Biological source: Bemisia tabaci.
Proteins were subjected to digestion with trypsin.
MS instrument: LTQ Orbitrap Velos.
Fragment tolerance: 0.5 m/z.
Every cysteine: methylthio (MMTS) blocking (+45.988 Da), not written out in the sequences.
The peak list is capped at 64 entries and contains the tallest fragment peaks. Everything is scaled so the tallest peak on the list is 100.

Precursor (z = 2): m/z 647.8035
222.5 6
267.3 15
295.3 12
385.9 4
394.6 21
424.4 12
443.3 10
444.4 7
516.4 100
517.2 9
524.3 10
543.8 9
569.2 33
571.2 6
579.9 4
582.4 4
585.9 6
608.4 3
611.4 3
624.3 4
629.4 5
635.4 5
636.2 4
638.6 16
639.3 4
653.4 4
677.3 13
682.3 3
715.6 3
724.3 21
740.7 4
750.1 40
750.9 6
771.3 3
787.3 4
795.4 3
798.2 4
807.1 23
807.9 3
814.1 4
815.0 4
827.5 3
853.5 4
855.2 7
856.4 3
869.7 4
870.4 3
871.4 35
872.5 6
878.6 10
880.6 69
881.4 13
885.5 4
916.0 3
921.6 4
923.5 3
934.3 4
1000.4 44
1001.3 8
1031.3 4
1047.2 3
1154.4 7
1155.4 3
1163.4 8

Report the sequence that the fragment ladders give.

Given a precursor m/z of 647.8035 and a charge of 2+, the neutral mass equals 1293.592 Da.

Series: y; read from: C-terminus; start: water plus a proton (19.018):
y? 524.3: +505.3 = an unresolved gap
y? 653.4: +129.1 = E
y? 724.3: +70.9 = A
y? 871.4: +147.1 = F
y? 1000.4: +129.0 = E
y? 1163.4: +163.0 = Y
From the final y ion to the full peptide (MH+): 131.2 = M

In the b series, reading runs from the N-terminus and begins at a proton (1.007):
b2 295.3: +294.3 = tentatively F + F, or F + M(+15.99), or M + Y, or M(+15.99) + M(+15.99), order unknown
b3 424.4: +129.1 = E
b4 571.2: +146.8 = F
b6 771.3: +200.1 = tentatively A + E, or L/I + S, or T + V, order unknown
b7 934.3: +163.0 = Y
Difference between MH+ less water and the last b ion: 342.3 = tentatively R + W, order unknown

These singly charged ions give only part of the sequence: MYEFAEY<342.3>.

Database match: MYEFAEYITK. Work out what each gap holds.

- ITK: calculated 342.227, observed 342.3
Its calculated mass is 1293.595 Da, and the precursor gives 1293.592.

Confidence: confident, 99%
Interpreted peaks:
a2	267.3
b2	295.3
b3	424.4
y4	524.3
b4	571.2
y9^2+	582.4
b5-H2O	624.3
y5-H2O	635.4
p-H2O^2+	638.6
y5	653.4
y6	724.3
b6	771.3
y7-H2O	853.5
y7	871.4
y7 M+1	872.5
b7	934.3
y8	1000.4
y8 M+1	1001.3
y9	1163.4